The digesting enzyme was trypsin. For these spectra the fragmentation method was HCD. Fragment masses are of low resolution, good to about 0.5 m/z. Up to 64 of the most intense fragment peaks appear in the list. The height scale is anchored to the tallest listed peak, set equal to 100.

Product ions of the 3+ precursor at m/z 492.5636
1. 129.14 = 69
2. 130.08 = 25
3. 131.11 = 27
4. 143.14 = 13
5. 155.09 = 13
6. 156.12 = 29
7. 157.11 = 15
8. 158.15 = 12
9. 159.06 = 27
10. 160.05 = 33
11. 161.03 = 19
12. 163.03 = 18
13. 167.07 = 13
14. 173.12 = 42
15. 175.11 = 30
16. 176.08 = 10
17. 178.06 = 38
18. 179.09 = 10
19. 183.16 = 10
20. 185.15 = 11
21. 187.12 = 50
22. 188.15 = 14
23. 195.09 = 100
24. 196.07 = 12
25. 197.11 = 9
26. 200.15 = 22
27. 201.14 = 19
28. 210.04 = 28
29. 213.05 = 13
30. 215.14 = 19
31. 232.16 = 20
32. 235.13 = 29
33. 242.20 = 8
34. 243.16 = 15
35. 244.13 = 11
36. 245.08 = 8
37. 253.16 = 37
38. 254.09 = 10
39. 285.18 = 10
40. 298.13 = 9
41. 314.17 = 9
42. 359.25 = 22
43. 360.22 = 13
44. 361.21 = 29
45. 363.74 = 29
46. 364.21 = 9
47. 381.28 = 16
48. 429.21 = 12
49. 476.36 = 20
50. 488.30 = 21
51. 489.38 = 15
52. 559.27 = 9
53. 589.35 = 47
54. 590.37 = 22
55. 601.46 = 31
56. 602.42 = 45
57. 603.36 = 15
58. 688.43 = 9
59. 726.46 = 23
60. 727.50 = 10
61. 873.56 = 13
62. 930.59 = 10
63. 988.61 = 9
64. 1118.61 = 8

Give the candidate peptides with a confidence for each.
  [Carbamidomethyl]-TSLEDFHLDEGR, probability 0.90

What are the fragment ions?
* 175.11 = y1
* 232.16 = y2
* 361.21 = y3
* 476.36 = y4
* 589.35 = y5
* 726.46 = y6
* 363.74 = y6++
* 243.16 = y6+++
* 873.56 = y7
* 988.61 = y8
* 559.27 = y9++
* 159.06 = b1
* 359.25 = b3
* 488.30 = b4
* 215.14 = y2-NH3
* 131.11 = a1
* 590.37 = y5 isotope
* 727.50 = y6 isotope